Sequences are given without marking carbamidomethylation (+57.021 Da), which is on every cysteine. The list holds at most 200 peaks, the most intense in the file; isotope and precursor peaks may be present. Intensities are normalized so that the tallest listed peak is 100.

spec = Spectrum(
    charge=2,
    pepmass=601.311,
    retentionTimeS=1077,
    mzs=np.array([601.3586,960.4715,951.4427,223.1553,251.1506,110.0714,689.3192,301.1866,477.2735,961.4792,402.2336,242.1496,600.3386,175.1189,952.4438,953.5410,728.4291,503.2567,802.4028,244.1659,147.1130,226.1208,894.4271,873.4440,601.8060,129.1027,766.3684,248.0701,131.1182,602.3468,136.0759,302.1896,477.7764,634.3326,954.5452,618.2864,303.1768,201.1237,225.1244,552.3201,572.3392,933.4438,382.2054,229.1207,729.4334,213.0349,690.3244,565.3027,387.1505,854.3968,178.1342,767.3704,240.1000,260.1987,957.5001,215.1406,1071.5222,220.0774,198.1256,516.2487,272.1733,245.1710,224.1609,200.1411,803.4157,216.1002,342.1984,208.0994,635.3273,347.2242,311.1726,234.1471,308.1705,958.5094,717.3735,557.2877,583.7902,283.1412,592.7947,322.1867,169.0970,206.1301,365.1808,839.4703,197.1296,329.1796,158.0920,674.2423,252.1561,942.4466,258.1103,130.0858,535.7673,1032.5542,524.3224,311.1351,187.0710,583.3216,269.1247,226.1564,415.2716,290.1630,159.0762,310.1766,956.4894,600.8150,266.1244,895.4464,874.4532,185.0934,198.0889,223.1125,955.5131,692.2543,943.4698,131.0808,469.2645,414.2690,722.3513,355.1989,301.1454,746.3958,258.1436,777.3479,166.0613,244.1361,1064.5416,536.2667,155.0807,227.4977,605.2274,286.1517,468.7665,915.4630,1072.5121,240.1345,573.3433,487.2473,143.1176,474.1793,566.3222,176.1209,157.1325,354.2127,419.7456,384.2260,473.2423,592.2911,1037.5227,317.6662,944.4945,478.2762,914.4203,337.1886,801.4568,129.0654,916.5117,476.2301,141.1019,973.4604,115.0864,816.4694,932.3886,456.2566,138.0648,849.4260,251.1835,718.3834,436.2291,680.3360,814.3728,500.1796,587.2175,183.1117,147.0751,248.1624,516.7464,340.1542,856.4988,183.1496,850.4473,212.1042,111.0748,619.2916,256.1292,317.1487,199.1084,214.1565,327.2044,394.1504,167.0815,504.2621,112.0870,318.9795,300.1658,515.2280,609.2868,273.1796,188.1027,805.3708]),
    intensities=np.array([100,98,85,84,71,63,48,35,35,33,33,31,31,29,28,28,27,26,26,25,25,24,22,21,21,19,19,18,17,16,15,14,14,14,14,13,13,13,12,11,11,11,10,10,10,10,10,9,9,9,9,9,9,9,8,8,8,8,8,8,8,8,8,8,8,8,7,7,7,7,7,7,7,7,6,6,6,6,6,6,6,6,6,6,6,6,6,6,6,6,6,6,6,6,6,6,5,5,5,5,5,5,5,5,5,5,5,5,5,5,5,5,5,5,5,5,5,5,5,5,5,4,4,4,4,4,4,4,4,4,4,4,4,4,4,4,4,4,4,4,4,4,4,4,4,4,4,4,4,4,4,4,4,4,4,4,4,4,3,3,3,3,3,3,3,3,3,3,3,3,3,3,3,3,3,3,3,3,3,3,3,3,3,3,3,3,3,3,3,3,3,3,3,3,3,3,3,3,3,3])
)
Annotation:
  112.0870 immonium R-NH3
  158.0920 y(1)-NH3+
  175.1189 y(1)+
  176.1209 y(1)+ iso1
  214.1565 a(2)+
  225.1244 b(2)-NH3+
  242.1496 b(2)+
  258.1103 int(ADA)
  286.1517 y(2)-NH3+
  301.1866 a(3)+
  302.1896 a(3)+ iso1
  303.1768 y(2)+
  311.1726 b(3)-H2O+
  329.1796 b(3)+
  382.2054 b(4)-H2O+
  387.1505 int(ADAE)
  503.2567 y(4)+
  504.2621 y(4)+ iso1
  535.7673 y(10)-H2O++
  536.2667 y(10)-H2O++ iso1
  592.7947 p-NH3++
  618.2864 y(5)+
  619.2916 y(5)+ iso1
  689.3192 y(6)+
  690.3244 y(6)+ iso1
  802.4028 y(7)+
  873.4440 y(8)+
  874.4532 y(8)+ iso1
  960.4715 y(9)+
  961.4792 y(9)+ iso1
Candidate sequences:
#1 LQSAIADAEQR | 99%
Chemical formula: C49H84N16O19
Matched intensity: 24%
Bonds covered: 8 of 10
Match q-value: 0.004

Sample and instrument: This sample is of Bos taurus origin. Sample details: strain: Holstein; material: rumen epithelium. The protease used was trypsin. Instrument = Q Exactive HF; fragmentation = HCD.